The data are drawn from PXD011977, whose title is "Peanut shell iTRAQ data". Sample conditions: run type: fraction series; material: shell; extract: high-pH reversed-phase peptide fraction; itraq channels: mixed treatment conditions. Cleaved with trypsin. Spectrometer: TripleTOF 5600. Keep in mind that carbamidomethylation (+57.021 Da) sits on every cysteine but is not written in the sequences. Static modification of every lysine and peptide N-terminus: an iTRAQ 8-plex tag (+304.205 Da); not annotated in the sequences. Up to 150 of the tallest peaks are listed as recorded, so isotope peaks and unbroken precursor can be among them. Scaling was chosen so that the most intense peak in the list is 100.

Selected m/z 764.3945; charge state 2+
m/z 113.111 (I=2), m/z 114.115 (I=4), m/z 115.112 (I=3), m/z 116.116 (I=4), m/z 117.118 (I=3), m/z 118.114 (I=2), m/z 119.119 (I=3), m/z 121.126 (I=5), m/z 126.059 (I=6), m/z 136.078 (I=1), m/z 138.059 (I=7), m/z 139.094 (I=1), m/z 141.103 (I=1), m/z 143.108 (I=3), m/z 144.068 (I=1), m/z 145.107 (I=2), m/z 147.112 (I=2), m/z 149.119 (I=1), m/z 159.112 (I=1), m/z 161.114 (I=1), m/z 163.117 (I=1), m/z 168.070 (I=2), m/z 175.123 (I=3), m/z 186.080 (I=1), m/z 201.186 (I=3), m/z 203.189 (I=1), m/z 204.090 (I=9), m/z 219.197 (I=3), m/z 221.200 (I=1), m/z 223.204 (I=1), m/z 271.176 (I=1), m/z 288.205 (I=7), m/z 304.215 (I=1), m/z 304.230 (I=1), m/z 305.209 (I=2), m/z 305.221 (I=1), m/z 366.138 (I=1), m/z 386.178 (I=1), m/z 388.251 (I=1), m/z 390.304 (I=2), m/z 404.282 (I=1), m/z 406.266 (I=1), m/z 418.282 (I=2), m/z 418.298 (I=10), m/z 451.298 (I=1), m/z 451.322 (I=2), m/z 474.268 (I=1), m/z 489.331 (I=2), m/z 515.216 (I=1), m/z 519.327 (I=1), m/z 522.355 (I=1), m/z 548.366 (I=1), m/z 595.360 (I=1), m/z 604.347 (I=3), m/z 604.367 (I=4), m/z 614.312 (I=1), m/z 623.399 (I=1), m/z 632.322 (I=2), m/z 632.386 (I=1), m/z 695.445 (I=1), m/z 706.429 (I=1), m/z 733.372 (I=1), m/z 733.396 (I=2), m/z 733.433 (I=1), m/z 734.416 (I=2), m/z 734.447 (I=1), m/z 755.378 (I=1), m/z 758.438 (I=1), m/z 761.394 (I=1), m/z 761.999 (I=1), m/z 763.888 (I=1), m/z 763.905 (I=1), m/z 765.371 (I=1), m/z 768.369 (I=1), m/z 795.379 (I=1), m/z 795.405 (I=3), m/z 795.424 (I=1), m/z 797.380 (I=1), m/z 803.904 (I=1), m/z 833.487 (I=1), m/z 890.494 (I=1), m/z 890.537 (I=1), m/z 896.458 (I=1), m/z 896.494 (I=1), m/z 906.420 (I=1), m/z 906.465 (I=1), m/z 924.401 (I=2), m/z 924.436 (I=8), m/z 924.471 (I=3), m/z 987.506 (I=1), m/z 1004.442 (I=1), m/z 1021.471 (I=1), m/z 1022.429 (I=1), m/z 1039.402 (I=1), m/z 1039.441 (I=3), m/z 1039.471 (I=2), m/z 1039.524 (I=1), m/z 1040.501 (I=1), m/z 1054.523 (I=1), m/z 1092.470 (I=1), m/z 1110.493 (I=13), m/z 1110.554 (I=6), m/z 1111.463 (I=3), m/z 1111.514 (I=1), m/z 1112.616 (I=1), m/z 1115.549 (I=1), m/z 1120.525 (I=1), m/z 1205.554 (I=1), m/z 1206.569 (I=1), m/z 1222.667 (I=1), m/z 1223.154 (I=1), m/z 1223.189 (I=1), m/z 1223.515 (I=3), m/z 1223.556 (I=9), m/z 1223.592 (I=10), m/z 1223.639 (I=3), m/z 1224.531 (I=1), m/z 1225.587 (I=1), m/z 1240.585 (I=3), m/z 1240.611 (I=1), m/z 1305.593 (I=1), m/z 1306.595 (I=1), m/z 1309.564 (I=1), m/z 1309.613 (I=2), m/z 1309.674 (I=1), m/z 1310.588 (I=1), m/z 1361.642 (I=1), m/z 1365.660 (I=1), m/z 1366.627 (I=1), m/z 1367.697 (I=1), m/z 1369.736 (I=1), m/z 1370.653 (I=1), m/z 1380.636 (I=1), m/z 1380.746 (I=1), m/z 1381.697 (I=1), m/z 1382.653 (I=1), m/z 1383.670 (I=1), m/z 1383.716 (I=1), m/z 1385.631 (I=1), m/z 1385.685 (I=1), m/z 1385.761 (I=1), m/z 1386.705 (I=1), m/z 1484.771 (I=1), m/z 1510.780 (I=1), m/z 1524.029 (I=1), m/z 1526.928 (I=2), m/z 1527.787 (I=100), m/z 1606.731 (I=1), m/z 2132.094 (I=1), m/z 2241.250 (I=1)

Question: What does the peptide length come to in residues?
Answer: 11 residues in total.

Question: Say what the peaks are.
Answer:
113.111	tag reporter
114.115	tag reporter
115.112	tag reporter
116.116	tag reporter
117.118	tag reporter
118.114	tag reporter
119.119	tag reporter
136.078	immonium Y
175.123	y1
271.176	y2-17
288.205	y2
390.304	a1
418.298	b1
474.268	y4
489.331	b2
604.367	b3
733.396	b4
795.405	y7
896.458	b5
906.420	y8-18
924.436	y8
1021.471	y9-18
1022.429	y9-17
1039.471	y9
1054.523	b7
1110.493	y10
1240.611	b9

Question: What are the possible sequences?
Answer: IADEYGTGELR
Conf.: 0.99
Also possible: nothing close